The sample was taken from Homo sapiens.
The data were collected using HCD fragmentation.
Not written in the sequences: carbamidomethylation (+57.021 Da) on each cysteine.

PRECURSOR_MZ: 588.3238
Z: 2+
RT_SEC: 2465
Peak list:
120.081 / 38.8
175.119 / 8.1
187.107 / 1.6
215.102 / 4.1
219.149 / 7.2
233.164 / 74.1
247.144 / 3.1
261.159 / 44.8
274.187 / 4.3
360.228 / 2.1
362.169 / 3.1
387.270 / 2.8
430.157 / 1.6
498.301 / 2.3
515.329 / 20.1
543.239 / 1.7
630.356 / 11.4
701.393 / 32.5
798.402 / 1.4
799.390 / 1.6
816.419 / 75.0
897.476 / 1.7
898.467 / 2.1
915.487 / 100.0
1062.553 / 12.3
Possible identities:
- LFVDADQIVR [0.50]
- IFVDADQIVR [0.50]
Mass alone cannot separate the I and L versions.
Neutral mass: 1174.633 Da
Annotation (top candidate):
- 120.081: imm. F
- 175.119: y1
- 187.107: internal-VD-CO
- 215.102: internal-VD
- 219.149: internal-FV-CO
- 233.164: a2
- 247.144: internal-FV
- 261.159: b2
- 274.187: y2
- 360.228: b3
- 362.169: internal-FVD
- 387.270: y3
- 430.157: internal-DADQ
- 498.301: y4-NH3
- 515.329: y4
- 630.356: y5
- 701.393: y6
- 798.402: y7-H2O
- 799.390: y7-NH3
- 816.419: y7
- 897.476: y8-H2O
- 898.467: y8-NH3
- 915.487: y8
- 1062.553: y9